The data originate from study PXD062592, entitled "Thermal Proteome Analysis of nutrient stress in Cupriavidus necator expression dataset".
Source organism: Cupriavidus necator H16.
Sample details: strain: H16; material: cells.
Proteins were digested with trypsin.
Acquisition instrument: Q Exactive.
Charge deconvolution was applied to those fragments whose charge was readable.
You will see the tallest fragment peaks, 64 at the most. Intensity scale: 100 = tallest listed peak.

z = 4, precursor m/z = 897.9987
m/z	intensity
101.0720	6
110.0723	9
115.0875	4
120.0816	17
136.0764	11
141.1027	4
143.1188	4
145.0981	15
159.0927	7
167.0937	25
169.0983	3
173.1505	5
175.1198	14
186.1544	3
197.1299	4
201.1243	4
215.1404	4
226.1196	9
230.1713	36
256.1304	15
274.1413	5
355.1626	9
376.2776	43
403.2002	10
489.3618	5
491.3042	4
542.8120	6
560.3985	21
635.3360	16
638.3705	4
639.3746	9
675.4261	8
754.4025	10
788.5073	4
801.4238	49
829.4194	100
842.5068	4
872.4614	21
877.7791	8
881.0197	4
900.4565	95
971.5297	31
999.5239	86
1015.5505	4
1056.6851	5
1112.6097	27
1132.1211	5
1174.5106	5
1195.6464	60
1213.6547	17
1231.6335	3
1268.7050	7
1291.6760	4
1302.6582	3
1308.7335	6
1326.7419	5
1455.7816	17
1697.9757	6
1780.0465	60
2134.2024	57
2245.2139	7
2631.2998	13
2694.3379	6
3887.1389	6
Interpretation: [TMT6plex]-GQYGH[Carbamidomethyl]AVITLEPQEPGK[TMT6plex]GFEFIDAIK[TMT6plex] (70%)
Observed mass: 3587.966 Da
Peak labels:
101.0720	6	Imm-Q
110.0723	9	Imm-H
115.0875	4	unknown
120.0816	17	Imm-F
136.0764	11	Imm-Y
141.1027	4	unknown
143.1188	4	unknown
145.0981	15	unknown
159.0927	7	unknown
167.0937	25	unknown
169.0983	3	unknown
173.1505	5	unknown
175.1198	14	unknown
186.1544	3	unknown
197.1299	4	internal-IT-18
201.1243	4	unknown
215.1404	4	internal-IT
226.1196	9	internal-PQ
230.1713	36	whole tag
256.1304	15	unknown
274.1413	5	unknown
355.1626	9	internal-EPQ
376.2776	43	y1
403.2002	10	unknown
489.3618	5	y2
491.3042	4	unknown
542.8120	6	unknown
560.3985	21	y3
635.3360	16	b4
638.3705	4	unknown
639.3746	9	unknown
675.4261	8	y4
754.4025	10	unknown
788.5073	4	y5
801.4238	49	a5
829.4194	100	b5
842.5068	4	unknown
872.4614	21	a6
877.7791	8	unknown
881.0197	4	unknown
900.4565	95	b6
971.5297	31	a7
999.5239	86	b7
1015.5505	4	unknown
1056.6851	5	unknown
1112.6097	27	b8
1132.1211	5	y16^2
1174.5106	5	unknown
1195.6464	60	b9-18
1213.6547	17	b9
1231.6335	3	unknown
1268.7050	7	y9
1291.6760	4	unknown
1302.6582	3	unknown
1308.7335	6	b10-18
1326.7419	5	b10
1455.7816	17	b11
1697.9757	6	unknown
1780.0465	60	y12
2134.2024	57	y15
2245.2139	7	unknown
2631.2998	13	unknown
2694.3379	6	unknown
3887.1389	6	unknown